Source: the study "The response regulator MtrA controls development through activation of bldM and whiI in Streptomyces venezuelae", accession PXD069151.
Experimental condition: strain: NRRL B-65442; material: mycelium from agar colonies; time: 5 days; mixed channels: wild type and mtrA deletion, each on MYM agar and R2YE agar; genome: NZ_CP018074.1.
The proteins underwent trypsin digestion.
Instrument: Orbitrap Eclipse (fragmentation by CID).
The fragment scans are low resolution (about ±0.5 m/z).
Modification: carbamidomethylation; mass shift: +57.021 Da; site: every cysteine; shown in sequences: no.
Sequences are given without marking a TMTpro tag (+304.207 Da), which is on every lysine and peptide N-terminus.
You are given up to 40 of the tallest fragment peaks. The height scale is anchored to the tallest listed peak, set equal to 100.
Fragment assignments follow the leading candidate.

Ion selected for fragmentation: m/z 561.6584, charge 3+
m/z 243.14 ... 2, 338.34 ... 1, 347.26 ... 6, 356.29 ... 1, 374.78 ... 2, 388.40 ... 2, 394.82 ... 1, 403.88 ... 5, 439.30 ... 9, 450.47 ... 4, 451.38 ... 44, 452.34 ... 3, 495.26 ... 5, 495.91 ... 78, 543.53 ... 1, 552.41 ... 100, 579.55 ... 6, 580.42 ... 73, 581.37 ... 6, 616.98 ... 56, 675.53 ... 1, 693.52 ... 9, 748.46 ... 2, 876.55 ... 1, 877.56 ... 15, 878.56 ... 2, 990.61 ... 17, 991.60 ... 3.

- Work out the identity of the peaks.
  347.26 (y3^2) | 403.88 (y4^2) | 439.30 (b5^2) | 451.38 (y1) | 452.34 (y1+i) | 495.91 (b6^2) | 552.41 (b7^2) | 580.42 (y2) | 581.37 (y2+i) | 616.98 (b8^2) | 693.52 (y3) | 748.46 (b4) | 877.56 (b5) | 878.56 (b5+i) | 990.61 (b6) | 991.60 (b6+i)

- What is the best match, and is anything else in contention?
  AEGWELLEK
Confidence: 99%
Alternative assignments: none close

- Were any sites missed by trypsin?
  Zero missed sites.

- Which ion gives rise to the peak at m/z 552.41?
  The ion observed at m/z 552.41 is b7^2. It represents the first 7 residues (AEGWELL), charge 2+.

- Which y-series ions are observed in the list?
  y1, y2, y3 and y4.

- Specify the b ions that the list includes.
  b4, b5, b6, b7 and b8.